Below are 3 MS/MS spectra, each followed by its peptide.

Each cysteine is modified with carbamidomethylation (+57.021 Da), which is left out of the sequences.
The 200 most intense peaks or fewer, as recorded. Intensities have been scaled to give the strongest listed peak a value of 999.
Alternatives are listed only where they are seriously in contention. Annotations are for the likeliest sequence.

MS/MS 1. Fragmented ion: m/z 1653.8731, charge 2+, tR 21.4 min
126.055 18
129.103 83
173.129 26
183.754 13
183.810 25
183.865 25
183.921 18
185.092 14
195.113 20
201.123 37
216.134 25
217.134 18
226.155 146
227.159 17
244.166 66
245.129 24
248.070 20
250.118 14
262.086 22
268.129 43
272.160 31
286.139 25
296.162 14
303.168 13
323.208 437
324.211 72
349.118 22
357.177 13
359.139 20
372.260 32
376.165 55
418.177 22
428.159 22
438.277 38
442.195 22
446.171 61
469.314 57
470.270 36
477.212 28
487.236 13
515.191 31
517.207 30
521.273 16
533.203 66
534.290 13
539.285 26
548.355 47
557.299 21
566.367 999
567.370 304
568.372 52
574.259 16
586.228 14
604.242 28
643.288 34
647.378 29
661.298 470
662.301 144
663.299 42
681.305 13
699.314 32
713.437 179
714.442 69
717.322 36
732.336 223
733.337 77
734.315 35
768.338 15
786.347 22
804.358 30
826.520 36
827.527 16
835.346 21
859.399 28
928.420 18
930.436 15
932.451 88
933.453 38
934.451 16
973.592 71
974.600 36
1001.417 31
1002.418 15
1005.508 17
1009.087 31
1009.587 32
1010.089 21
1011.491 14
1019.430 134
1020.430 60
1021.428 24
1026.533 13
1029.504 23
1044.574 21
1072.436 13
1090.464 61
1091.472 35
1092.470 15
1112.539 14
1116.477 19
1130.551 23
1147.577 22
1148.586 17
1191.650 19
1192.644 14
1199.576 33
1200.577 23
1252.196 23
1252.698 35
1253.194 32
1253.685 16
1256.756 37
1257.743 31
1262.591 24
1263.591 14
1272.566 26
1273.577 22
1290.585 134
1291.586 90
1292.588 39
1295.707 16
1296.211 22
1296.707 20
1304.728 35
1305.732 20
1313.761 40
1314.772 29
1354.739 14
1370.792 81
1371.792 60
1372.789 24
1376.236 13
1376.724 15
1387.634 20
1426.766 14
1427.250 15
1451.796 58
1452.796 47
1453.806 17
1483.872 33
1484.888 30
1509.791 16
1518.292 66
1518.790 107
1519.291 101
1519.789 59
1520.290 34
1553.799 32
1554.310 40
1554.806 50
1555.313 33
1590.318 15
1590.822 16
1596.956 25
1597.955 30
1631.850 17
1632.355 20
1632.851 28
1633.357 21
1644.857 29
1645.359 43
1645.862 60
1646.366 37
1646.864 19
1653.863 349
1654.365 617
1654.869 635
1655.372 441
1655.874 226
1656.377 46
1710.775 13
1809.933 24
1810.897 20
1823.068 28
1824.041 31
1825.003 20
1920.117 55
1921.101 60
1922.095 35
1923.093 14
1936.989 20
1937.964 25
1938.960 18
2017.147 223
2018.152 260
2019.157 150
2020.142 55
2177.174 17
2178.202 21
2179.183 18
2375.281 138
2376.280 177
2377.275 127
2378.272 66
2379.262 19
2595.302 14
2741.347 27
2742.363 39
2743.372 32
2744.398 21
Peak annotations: 244.166: y2, 372.260: y3, 469.314: y4, 566.367: y5, 713.437: y6, 826.520: y7, 973.592: y8, 1256.756: y11, 1313.761: y12, 1370.792: y13, 1483.872: y14, 1596.956: y15, 1823.068: y17, 1920.117: y18, 2017.147: y19, 1009.087: y19(2+), 2177.174: y20, 2375.281: y22, 1252.196: y23(2+), 1295.707: y24(2+), 1518.292: y28(2+), 1553.799: y29(2+), 201.123: b2, 272.160: b3, 557.299: b6, 717.322: b7, 804.358: b8, 932.451: b9, 1029.504: b10, 1130.551: b11, 1290.585: b12, 1387.634: b13, 1710.775: b16, 2741.347: b26, 129.103: y1-H2O, 226.155: y2-H2O, 1509.791: y28-NH3(2+), 539.285: b6-H2O, 699.314: b7-H2O, 786.347: b8-H2O, 1011.491: b10-H2O, 1112.539: b11-H2O, 1272.566: b12-H2O, 173.129: a2, 1262.591: a12, 1644.857: p-H2O(2+), 1653.863: p(2+), 185.092: int. PS, 195.113: int. PP, 216.134: int. SK, 217.134: int. FP-CO, 245.129: int. FP, 248.070: int. CS, 262.086: int. TC, 268.129: int. PST-H2O, 286.139: int. PST, 323.208: int. PPK, 349.118: int. STC, 357.177: int. APST, 359.139: int. PTC, 376.165: int. CSK, 446.171: int. PSTC, 477.212: int. TCSK, 487.236: int. KPTC, 533.203: int. PSTCS, 534.290: int. PPPEL, 647.378: int. PPPELL, 661.298: int. PSTCSK, 227.159: y2-H2O 13C, 324.211: int. PPK 13C, 567.370: y5 13C, 568.372: y5 13C2, 662.301: int. PSTCSK 13C, 663.299: int. PSTCSK 13C2, 714.442: y6 13C, 827.527: y7 13C, 933.453: b9 13C, 934.451: b9 13C2, 974.600: y8 13C, 1009.587: y19(2+) 13C, 1010.089: y19(2+) 13C2, 1252.698: y23(2+) 13C, 1253.194: y23(2+) 13C2, 1263.591: a12 13C, 1273.577: b12-H2O 13C, 1291.586: b12 13C, 1292.588: b12 13C2, 1296.211: y24(2+) 13C, 1296.707: y24(2+) 13C2, 1314.772: y12 13C, 1371.792: y13 13C, 1372.789: y13 13C2, 1484.888: y14 13C, 1518.790: y28(2+) 13C, 1519.291: y28(2+) 13C2, 1519.789: y28(2+) 13C3, 1554.310: y29(2+) 13C, 1554.806: y29(2+) 13C2, 1555.313: y29(2+) 13C3, 1597.955: y15 13C, 1645.359: p-H2O(2+) 13C, 1645.862: p-H2O(2+) 13C2, 1646.366: p-H2O(2+) 13C3, 1654.365: p(2+) 13C, 1654.869: p(2+) 13C2, 1655.372: p(2+) 13C3, 2018.152: y19 13C, 2019.157: y19 13C2, 2376.280: y22 13C, 2377.275: y22 13C2, 2378.272: y22 13C3, 2742.363: b26 13C, 2743.372: b26 13C2
Putative peptide: TVAPSTCSKPTCPPPELLGGPSVFIFPPKPK, probability 0.99
Elemental formula: C152H240N36O42S2
Bonds covered: 23 of 30
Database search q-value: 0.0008

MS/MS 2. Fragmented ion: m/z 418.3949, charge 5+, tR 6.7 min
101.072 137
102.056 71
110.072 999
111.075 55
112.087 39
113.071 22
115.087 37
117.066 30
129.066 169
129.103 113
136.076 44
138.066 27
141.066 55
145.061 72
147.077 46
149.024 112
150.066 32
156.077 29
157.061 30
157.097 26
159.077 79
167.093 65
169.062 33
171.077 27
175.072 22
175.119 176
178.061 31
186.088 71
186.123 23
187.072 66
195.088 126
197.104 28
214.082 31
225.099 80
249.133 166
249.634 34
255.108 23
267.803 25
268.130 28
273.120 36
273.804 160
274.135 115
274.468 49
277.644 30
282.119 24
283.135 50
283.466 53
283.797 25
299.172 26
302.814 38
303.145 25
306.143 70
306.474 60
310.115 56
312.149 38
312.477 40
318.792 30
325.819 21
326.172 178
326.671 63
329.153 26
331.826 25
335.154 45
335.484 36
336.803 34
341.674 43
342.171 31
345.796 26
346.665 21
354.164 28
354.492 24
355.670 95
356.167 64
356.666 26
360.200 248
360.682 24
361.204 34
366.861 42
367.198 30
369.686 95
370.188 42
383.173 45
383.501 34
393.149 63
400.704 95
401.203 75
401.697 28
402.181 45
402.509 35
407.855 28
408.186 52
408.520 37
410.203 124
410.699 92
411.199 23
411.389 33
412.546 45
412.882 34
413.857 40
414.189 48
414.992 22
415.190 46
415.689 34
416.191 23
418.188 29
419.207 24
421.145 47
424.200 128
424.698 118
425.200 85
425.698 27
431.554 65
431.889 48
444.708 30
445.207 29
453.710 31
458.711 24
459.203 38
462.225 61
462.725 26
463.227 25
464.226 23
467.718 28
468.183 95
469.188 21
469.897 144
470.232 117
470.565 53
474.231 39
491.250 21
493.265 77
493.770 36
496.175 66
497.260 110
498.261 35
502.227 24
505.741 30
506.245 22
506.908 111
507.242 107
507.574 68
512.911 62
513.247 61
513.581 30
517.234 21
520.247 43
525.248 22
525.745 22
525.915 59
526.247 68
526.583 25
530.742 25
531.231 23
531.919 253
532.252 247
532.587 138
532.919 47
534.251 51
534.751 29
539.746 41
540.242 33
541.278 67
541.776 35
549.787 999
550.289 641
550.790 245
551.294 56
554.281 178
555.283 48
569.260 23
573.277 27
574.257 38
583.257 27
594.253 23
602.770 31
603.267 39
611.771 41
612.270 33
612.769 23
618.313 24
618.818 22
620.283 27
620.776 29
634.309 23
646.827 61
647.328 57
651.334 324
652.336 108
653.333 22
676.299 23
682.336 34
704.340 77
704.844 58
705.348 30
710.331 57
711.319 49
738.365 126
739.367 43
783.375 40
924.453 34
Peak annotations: 175.119: y1, 360.200: y3, 497.260: y4, 249.133: y4(2+), 554.281: y5, 277.644: y5(2+), 651.334: y6, 326.172: y6(2+), 738.365: y7, 369.686: y7(2+), 462.225: y9(2+), 505.741: y10(2+), 534.251: y11(2+), 225.099: b2, 525.248: b5, 710.331: b7, 355.670: b7(2+), 424.200: b8(2+), 283.135: b8(3+), 467.718: b9(2+), 312.149: b9(3+), 539.746: b11(2+), 583.257: b12(2+), 611.771: b13(2+), 408.186: b13(3+), 531.231: b17(3+), 634.309: y6-NH3, 360.682: y7-H2O(2+), 453.710: y9-NH3(2+), 569.260: y12-NH3(2+), 346.665: b7-H2O(2+), 458.711: b9-H2O(2+), 459.203: b9-NH3(2+), 502.227: b10-H2O(2+), 530.742: b11-H2O(2+), 574.257: b12-H2O(2+), 602.770: b13-H2O(2+), 197.104: a2, 682.336: a7, 414.992: p-NH3(5+), 255.108: int. SGQ-H2O, 273.120: int. SGQ, 101.072: imm(Q), 110.072: imm(H), 112.087: imm(R-NH3), 111.075: imm(H) 13C, 249.634: y4(2+) 13C, 326.671: y6(2+) 13C, 361.204: y3 13C, 370.188: y7(2+) 13C, 408.520: b13(3+) 13C, 415.190: p-NH3(5+) 13C, 424.698: b8(2+) 13C, 425.200: b8(2+) 13C2, 425.698: b8(2+) 13C3, 462.725: y9(2+) 13C, 463.227: y9(2+) 13C2, 498.261: y4 13C, 506.245: y10(2+) 13C, 534.751: y11(2+) 13C, 555.283: y5 13C, 603.267: b13-H2O(2+) 13C, 612.270: b13(2+) 13C, 612.769: b13(2+) 13C2, 652.336: y6 13C, 739.367: y7 13C
Putative peptide: HSSGRGQHSSGSGQSPGHGQR, probability 0.99
Elemental formula: C80H126N36O31
Bonds covered: 15 of 20
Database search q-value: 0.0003
Protein's organism: Homo sapiens

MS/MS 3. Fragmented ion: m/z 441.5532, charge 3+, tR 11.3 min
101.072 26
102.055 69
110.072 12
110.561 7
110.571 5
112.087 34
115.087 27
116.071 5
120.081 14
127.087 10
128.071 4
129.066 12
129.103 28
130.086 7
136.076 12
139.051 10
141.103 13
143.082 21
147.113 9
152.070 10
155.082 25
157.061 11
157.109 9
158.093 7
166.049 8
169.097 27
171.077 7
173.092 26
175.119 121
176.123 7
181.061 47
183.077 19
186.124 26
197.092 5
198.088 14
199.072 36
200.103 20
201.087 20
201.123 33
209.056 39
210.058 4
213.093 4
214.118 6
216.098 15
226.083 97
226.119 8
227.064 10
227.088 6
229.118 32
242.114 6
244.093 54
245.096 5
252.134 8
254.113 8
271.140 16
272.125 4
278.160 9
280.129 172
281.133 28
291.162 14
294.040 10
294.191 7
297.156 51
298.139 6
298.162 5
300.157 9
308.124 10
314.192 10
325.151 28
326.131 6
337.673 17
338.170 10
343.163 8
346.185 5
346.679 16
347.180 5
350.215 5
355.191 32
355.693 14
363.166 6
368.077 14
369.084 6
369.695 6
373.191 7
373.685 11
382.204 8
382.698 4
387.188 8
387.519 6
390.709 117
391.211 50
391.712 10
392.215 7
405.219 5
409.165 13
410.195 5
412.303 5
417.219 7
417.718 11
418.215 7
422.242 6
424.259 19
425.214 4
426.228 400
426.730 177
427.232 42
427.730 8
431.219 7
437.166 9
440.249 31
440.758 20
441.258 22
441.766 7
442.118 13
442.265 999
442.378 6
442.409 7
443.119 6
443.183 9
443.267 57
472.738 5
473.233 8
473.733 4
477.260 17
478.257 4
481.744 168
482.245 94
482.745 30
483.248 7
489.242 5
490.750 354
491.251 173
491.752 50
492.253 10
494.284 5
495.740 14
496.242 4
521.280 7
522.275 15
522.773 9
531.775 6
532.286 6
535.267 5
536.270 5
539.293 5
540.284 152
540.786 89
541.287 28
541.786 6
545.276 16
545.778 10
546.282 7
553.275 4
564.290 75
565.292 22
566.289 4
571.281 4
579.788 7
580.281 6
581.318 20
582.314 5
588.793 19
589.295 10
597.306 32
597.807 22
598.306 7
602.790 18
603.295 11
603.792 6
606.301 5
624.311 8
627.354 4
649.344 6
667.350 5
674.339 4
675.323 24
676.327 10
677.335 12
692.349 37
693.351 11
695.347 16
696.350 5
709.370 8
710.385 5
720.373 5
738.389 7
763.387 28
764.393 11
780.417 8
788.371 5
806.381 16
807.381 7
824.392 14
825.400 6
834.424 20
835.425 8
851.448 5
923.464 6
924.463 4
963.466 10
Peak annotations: 175.119: y1, 494.284: y3, 581.318: y4, 291.162: y4(2+), 709.370: y5, 355.191: y5(2+), 780.417: y6, 390.709: y6(2+), 851.448: y7, 426.228: y7(2+), 490.750: y8(2+), 540.284: y9(2+), 597.306: y10(2+), 244.093: b2, 343.163: b3, 157.109: y1-H2O, 158.093: y1-NH3, 314.192: y2-NH3, 477.260: y3-NH3, 564.290: y4-NH3, 692.349: y5-NH3, 346.185: y5-H2O(2+), 346.679: y5-NH3(2+), 763.387: y6-NH3, 834.424: y7-NH3, 417.219: y7-H2O(2+), 417.718: y7-NH3(2+), 963.466: y8-NH3, 481.744: y8-H2O(2+), 531.775: y9-NH3(2+), 588.793: y10-NH3(2+), 226.083: b2-H2O, 227.064: b2-NH3, 325.151: b3-H2O, 102.055: a1, 216.098: a2, 115.087: int. AA-CO, 143.082: int. AA, 173.092: int. EA-CO, 183.077: int. EA-H2O, 186.124: int. NV-CO, 200.103: int. AQ, 201.087: int. EA, 201.123: int. VE-CO, 214.118: int. NV, 229.118: int. VE, 254.113: int. EAA-H2O, 271.140: int. AAQ, 272.125: int. EAA, 300.157: int. VEA, 535.267: int. QSYR, 101.072: imm(Q), 112.087: imm(R-NH3), 136.076: imm(Y), 176.123: y1 13C, 227.088: b2-H2O 13C, 245.096: b2 13C, 347.180: y5-NH3(2+) 13C, 355.693: y5(2+) 13C, 391.211: y6(2+) 13C, 391.712: y6(2+) 13C2, 392.215: y6(2+) 13C3, 426.730: y7(2+) 13C, 427.232: y7(2+) 13C2, 427.730: y7(2+) 13C3, 482.245: y8-H2O(2+) 13C, 482.745: y8-H2O(2+) 13C2, 483.248: y8-H2O(2+) 13C3, 491.251: y8(2+) 13C, 491.752: y8(2+) 13C2, 492.253: y8(2+) 13C3, 540.786: y9(2+) 13C, 541.287: y9(2+) 13C2, 541.786: y9(2+) 13C3, 565.292: y4-NH3 13C, 589.295: y10-NH3(2+) 13C, 597.807: y10(2+) 13C, 598.306: y10(2+) 13C2, 693.351: y5-NH3 13C, 764.393: y6-NH3 13C, 835.425: y7-NH3 13C
Putative peptide: ENVEAAQSYRR, probability 0.99
Elemental formula: C54H87N19O20
Bonds covered: 9 of 10
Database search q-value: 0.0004

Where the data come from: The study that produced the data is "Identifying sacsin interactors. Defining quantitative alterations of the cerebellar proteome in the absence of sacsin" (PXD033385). Species listed for the study: Homo sapiens and Mus musculus. The proteins were cleaved with trypsin. MS/MS fragmentation: HCD.